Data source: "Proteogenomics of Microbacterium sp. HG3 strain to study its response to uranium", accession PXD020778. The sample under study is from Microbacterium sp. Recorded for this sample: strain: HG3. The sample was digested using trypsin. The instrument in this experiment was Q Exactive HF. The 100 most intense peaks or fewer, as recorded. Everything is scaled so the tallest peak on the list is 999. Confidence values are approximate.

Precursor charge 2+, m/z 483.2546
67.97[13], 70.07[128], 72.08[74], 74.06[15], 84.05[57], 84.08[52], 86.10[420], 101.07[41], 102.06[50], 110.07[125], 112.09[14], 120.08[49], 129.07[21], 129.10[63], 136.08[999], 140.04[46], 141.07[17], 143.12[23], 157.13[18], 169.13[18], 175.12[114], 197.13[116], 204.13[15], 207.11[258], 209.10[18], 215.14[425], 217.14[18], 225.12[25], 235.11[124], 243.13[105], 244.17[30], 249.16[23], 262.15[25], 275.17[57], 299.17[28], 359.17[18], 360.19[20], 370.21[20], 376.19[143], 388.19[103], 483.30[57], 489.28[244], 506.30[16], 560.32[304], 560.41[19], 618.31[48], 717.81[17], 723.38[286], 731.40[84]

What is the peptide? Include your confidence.
ELYALNSR
Match probability: 99%

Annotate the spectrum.
175.12 y1 | 262.15 y2 | 376.19 y3 | 489.28 y4 | 560.32 y5 | 723.38 y6 | 243.13 b2 | 359.17 y3-NH3 | 225.12 b2-H2O | 388.19 b3-H2O | 102.06 a1 | 215.14 a2 | 207.11 YA-CO internal | 235.11 YA internal | 299.17 ALN internal | 84.05 E-H2O immonium | 86.10 L/I immonium | 112.09 R-NH3 immonium | 136.08 Y immonium